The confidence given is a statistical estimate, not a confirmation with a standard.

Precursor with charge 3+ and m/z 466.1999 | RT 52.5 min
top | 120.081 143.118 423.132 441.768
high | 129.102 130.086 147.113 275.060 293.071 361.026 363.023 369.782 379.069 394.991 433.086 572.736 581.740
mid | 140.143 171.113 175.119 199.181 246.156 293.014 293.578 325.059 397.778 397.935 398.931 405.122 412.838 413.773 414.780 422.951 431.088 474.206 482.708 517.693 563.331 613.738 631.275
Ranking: no peptide assigned
Observed mass: 1395.578 Da

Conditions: organism=Homo sapiens. Sample conditions: material: oocyte (single cell); time: germinal vesicle stage; treatment: none (immature). Proteins were subjected to digestion with trypsin. The peptide ions were fragmented by HCD; the mass spectrometer was Q Exactive HF.